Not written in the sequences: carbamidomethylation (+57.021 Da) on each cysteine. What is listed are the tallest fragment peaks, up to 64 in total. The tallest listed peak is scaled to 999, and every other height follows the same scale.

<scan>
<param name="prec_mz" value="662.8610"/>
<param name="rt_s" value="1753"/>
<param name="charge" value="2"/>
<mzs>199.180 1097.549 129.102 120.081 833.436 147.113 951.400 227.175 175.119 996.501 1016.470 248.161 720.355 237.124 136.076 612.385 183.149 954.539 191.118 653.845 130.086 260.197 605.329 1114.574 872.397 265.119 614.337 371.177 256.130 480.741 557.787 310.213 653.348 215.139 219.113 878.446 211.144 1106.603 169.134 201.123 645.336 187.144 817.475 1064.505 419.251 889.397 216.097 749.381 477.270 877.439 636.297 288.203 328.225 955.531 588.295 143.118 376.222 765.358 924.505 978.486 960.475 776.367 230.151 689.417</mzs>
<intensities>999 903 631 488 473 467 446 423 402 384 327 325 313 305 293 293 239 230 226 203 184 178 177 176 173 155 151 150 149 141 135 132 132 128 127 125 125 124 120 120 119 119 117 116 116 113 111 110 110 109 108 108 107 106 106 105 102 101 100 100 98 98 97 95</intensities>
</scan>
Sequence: PLCHQLQTVTK - 90%
Mods: only the fixed ones
Elemental formula: C57H97N17O17S
Theoretical neutral mass: 1323.6969 Da
Cleavages seen: 10 of 10
Source protein: Alpha-catulin (CTNNAL1, Q9UBT7)
Residues: 665-675
Taxon: Homo sapiens
Termini: one end was not made by the enzyme
Order taken from the database: none
Matched peaks:
147.113 → y1 +K
248.161 → y2 +T
689.417 → y6
817.475 → y7 +Q
954.539 → y8 +H
1114.574 → y9 +C
557.787 → y9++
614.337 → y10++ +L
211.144 → b2 +PL
371.177 → b3 +C
636.297 → b5 +HQ
749.381 → b6 +L
877.439 → b7 +Q
978.486 → b8 +T
129.102 → y1-H2O
130.086 → y1-NH3
230.151 → y2-H2O
1097.549 → y9-NH3
605.329 → y10-H2O++
960.475 → b8-H2O
480.741 → b8-H2O++
183.149 → a2
653.845 → precursor-H2O++

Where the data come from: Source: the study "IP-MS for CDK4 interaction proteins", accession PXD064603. The biological material was derived from Homo sapiens. Recorded for this sample: strain: HEK-293T; material: cells; genotype: Flag-CDK4 overexpression; treatment: anti-Flag immunoprecipitation; time: 48 h after transfection; extract: Flag M2-agarose pull-down, SDS-PAGE. Cleaved with trypsin. Instrument: Orbitrap Fusion Lumos, HCD.